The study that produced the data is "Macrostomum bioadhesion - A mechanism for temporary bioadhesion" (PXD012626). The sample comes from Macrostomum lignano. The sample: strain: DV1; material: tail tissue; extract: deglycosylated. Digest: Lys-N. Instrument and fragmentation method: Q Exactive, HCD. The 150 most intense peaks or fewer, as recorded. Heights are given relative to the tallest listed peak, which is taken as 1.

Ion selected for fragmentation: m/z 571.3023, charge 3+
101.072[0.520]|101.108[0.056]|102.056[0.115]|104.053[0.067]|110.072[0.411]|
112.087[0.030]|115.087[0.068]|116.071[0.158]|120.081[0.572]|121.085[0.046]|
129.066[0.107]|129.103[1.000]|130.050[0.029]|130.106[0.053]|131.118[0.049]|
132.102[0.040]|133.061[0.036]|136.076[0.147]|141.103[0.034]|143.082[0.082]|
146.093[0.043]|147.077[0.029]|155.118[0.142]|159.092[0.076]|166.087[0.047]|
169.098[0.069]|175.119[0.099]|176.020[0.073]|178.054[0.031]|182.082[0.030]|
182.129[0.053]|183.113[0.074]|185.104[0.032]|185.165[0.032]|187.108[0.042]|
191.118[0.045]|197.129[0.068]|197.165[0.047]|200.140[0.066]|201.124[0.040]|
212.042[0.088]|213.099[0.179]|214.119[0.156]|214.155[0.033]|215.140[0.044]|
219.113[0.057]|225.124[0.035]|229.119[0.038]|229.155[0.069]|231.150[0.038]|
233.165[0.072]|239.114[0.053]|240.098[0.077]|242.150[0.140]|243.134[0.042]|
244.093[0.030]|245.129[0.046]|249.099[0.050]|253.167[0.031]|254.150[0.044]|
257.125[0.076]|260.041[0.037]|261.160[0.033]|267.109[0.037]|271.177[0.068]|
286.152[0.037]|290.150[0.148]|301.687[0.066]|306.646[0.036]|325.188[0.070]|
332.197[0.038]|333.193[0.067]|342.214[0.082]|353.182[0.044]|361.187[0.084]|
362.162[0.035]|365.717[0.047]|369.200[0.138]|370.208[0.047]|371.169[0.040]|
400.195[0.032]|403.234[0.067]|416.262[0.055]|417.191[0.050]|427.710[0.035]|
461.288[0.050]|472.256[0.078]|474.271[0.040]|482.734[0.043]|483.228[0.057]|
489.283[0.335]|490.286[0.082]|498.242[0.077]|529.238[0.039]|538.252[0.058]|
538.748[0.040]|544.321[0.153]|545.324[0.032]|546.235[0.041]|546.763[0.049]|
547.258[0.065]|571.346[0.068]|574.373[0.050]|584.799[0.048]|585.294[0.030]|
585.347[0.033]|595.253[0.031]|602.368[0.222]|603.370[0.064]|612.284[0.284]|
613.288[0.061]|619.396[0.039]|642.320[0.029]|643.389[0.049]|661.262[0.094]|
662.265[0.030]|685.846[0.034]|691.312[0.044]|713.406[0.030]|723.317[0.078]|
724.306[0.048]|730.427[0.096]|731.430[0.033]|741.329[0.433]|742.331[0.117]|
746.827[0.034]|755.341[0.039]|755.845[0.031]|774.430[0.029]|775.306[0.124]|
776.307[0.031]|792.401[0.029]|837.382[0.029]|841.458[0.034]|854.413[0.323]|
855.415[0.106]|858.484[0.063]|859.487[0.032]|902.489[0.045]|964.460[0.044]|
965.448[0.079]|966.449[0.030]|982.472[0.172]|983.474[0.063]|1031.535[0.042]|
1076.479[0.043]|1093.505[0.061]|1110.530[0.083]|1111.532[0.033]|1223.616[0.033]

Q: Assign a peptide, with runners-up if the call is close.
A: KAAAFLQQLENERHG
Match confidence: 0.99

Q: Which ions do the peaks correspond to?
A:
| m/z | ion |
|---|---|
| 120.081 | immonium F |
| 101.072 | immonium Q |
| 741.329 | y6 |
| 110.072 | immonium H |
| 489.283 | b5 |
| 854.413 | y7 |
| 612.284 | y5 |
| 602.368 | b6 |
| 213.099 | y2 |
| 982.472 | y8 |
| 214.119 | AAA internal |
| 290.150 | AAF internal |
| 242.150 | LQ internal |
| 369.200 | y3 |
| 742.331 | y6+i |
| 102.056 | immonium E |
| 855.415 | y7+i |
| 730.427 | b7 |
| 361.187 | AAAF internal |
| 1110.530 | y9 |
| 143.082 | AA internal |
| 490.286 | b5+i |
| 342.214 | b4 |
| 965.448 | y8-NH3 |
| 723.317 | y6-H2O |
| 472.256 | b5-NH3 |
| 498.242 | y4 |
| 257.125 | QQ internal |
| 183.113 | b2-NH3 |
| 233.165 | FL-CO internal |
| 325.188 | b4-NH3 |
| 271.177 | b3 |
| 115.087 | AA-CO internal |
| 403.234 | AAFL internal |
| 200.140 | b2 |
| 301.687 | b6^2 |
| 547.258 | y9-NH3^2 |
| 603.370 | b6+i |
| 983.474 | y8+i |
| 858.484 | b8 |
| 613.288 | y5+i |
| 1093.505 | y9-NH3 |
| 483.228 | y8-NH3^2 |
| 219.113 | AF internal |
| 101.108 | a1 |
| 182.129 | b2-H2O |
| 461.288 | a5 |
| 574.373 | a6 |
| 546.763 | y9-H2O^2 |
| 724.306 | y6-NH3 |
| 365.717 | b7^2 |
| 370.208 | LQQ internal |
| 121.085 | immonium F+i |
| 191.118 | AF-CO internal |
| 964.460 | y8-H2O |
| 215.140 | LE-CO internal |
| 254.150 | b3-NH3 |
| 482.734 | y8-H2O^2 |
| 243.134 | LE internal |
| 371.169 | y6^2 |
| 529.238 | ENER internal |
| 332.197 | AFL internal |
| 286.152 | ER internal |
| 306.646 | y5^2 |
| 225.124 | LE-H2O internal |
| 427.710 | y7^2 |
| 362.162 | y6-H2O^2 |
| 685.846 | y11^2 |
| 841.458 | b8-NH3 |
| 214.155 | LQ-CO internal |
| 1223.616 | y10 |
| 261.160 | FL internal |
| 731.430 | b7+i |
| 1111.532 | y9+i |
| 585.347 | b6-NH3 |
| 185.104 | y3^2 |
| 859.487 | b8+i |
| 400.195 | NER internal |
| 253.167 | b3-H2O |
| 595.253 | y5-NH3 |
| 112.087 | immonium R-NH3 |
| 713.406 | b7-NH3 |
| 244.093 | EN internal |
| 966.449 | y8-NH3+i |
| 792.401 | y14^2 |
| 837.382 | y7-NH3 |

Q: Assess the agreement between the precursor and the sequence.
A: The calculated m/z is 571.3007, so the error is +2.9 ppm.

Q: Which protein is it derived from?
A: Uncharacterized protein (BOX15_Mlig019412g3, A0A267DN73), residues 218 to 232 (not unique: other genes encoding it, 3).

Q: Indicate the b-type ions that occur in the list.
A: b2, b3, b4, b5, b6, b7 and b8.